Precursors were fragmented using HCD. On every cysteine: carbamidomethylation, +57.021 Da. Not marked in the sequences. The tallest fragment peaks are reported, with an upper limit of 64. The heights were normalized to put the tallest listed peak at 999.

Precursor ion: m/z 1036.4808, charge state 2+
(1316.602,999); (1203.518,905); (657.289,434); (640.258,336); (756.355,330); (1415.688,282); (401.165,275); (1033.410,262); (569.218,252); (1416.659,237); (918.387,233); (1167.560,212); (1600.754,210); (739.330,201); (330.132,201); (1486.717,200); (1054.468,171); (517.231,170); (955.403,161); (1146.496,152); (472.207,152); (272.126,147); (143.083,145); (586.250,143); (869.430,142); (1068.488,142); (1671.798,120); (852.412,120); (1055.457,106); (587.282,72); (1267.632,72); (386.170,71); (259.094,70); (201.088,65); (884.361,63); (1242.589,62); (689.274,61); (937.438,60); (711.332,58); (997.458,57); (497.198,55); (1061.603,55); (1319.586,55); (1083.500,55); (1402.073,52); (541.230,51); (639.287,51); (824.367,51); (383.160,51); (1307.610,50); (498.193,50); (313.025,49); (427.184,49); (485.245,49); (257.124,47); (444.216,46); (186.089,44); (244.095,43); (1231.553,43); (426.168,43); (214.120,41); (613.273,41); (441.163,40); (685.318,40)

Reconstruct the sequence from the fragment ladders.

At charge 2+, a precursor m/z of 1036.4808 gives a neutral mass of 2070.947 Da.

y series, C-terminal residue first, counted from water plus a proton (19.018):
y? 517.231: +498.213 = a stretch of undetermined residues
y? 689.274: +172.043 = maybe D + G; order not shown
y? 918.387: +229.113 = maybe Q + T; order not shown
y? 1033.410: +115.023 = D
y? 1146.496: +113.086 = L/I
y? 1203.518: +57.022 = G
y? 1316.602: +113.084 = L/I
y? 1415.688: +99.086 = V
y? 1486.717: +71.029 = A
y? 1600.754: +114.037 = N
y? 1671.798: +71.044 = A
Last y -> MH+ (whole peptide): 400.16 = a stretch of undetermined residues

b ladder from the N-terminus, baseline proton = 1.007:
b2 143.083: +142.076 = maybe A + A
b3 272.126: +129.043 = E
b4 401.165: +129.039 = E
b5 472.207: +71.042 = A
b6 586.250: +114.043 = N
b7 657.289: +71.039 = A
b8 756.355: +99.066 = V
b9 869.430: +113.075 = L/I

So far the sequence reads {142.076}EEANAVLGLD{229.113}{172.043}{498.213}, with masses in place of the unread parts. Mass does not tell L from I, so L stands for either.

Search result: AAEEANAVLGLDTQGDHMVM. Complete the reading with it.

142.076 Da is AA, whose residues add up to 142.074.
229.113 Da is TQ, whose residues add up to 229.106.
172.043 Da is GD, whose residues add up to 172.048.
498.213 Da is HMVM, whose residues add up to 498.208.
Peptide mass: 2070.935 Da (calculated).

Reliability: 99%
Assignments: 1316.602 [y12]; 1203.518 [y11]; 657.289 [b7]; 640.258 [b7-NH3]; 756.355 [b8]; 1415.688 [y13]; 401.165 [b4]; 1033.410 [y9]; 569.218 [b6-NH3]; 918.387 [y8]; 1600.754 [y15]; 739.330 [b8-NH3]; 330.132 [internal AEE]; 1486.717 [y14]; 517.231 [y4]; 1146.496 [y10]; 472.207 [b5]; 272.126 [b3]; 143.083 [b2]; 586.250 [b6]; 869.430 [b9]; 1671.798 [y16]; 852.412 [b9-NH3]; 386.170 [internal EANA]; 259.094 [internal EE]; 201.088 [internal AE]; 689.274 [y6]; 383.160 [b4-H2O]; 257.124 [internal ANA]; 186.089 [internal AN]